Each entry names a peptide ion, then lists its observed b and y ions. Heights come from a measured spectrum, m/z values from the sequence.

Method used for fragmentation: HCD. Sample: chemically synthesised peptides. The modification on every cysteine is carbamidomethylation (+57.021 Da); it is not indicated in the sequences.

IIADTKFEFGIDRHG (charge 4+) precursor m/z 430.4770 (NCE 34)
> 213.098|25 y2
> 227.175|34 b2
> 299.159|9 y5 2+
> 327.670|12 y6 2+
> 369.199|38 y3
> 401.204|20 y7 2+
> 436.223|15 y11 3+
> 465.725|8 y8 2+
> 484.226|74 y4
> 539.259|20 y9 2+
> 597.310|30 y5
> 603.307|20 y10 2+
> 653.831|27 y11 2+
> 654.332|100 y6
> 711.344|16 y12 2+
> 746.863|14 y13 2+
> 801.400|57 y7
> 930.443|44 y8
> 1077.511|57 y9

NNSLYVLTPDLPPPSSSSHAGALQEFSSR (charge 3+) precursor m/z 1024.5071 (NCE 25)
> 229.093|6 b2
> 316.125|3 b3
> 429.209|5 b4
> 592.273|9 b5
> 691.341|6 b6
> 804.425|4 b7
> 824.390|2 y16 2+
> 872.916|8 y17 2+
> 905.473|10 b8
> 921.442|74 y18 2+
> 977.984|14 y19 2+
> 994.495|3 y9
> 1035.498|7 y20 2+
> 1084.024|100 y21 2+
> 1134.548|44 y22 2+
> 1191.090|32 y23 2+
> 1240.624|26 y24 2+
> 1322.156|18 y25 2+
> 1744.825|6 y17
> 1841.878|4 y18

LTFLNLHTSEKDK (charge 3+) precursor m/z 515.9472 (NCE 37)
> 147.113|48 y1
> 215.139|59 b2
> 262.140|70 y2
> 362.207|14 b3
> 390.235|32 y3
> 422.712|31 y7 2+
> 479.254|14 y8 2+
> 519.277|14 y4
> 536.275|49 y9 2+
> 589.334|9 b5
> 592.817|53 y10 2+
> 606.309|46 y5
> 666.351|52 y11 2+
> 707.357|100 y6
> 716.875|21 y12 2+
> 844.416|99 y7
> 957.500|33 y8
> 1071.543|54 y9
> 1184.627|16 y10

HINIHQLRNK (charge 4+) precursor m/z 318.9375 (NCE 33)
> 147.113|57 y1
> 251.150|100 b2
> 265.824|13 y6 3+
> 308.172|9 b5 2+
> 329.703|11 y5 2+
> 338.198|13 b8 3+
> 365.193|87 b3
> 372.201|22 b6 2+
> 398.233|37 y6 2+
> 417.257|20 y3
> 478.277|48 b4
> 658.399|78 y5
> 795.458|15 y6

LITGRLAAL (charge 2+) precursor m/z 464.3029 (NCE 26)
> 132.102|5 y1
> 203.139|5 y2
> 227.175|21 b2
> 328.223|2 b3
> 351.219|2 y7 2+
> 398.756|4 b8 2+
> 407.761|2 y8 2+
> 600.383|8 y6
> 701.430|100 y7
> 725.467|5 b7
> 796.504|6 b8
> 814.515|6 y8

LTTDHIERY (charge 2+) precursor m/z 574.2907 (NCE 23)
> 182.081|31 y1
> 215.139|24 b2
> 338.182|15 y2
> 359.188|19 y5 2+
> 467.225|100 y3
> 483.754|82 b8 2+
> 517.749|63 y8 2+
> 580.309|19 y4
> 681.357|16 b6
> 717.368|26 y5
> 810.399|6 b7
> 832.395|15 y6
> 933.442|34 y7
> 1034.490|6 y8

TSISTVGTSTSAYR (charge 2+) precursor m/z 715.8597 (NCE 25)
> 175.119|2 y1
> 189.087|7 b2
> 302.171|5 b3
> 338.182|3 y2
> 389.203|9 b4
> 409.219|2 y3
> 490.251|3 b5
> 496.251|4 y4
> 521.762|1 y10 2+
> 565.278|2 y11 2+
> 589.319|4 b6
> 597.299|6 y5
> 621.820|8 y12 2+
> 684.331|13 y6
> 785.379|14 y7
> 842.400|100 y8
> 941.469|33 y9
> 1042.516|22 y10
> 1093.537|6 b12
> 1129.548|39 y11
> 1242.632|4 y12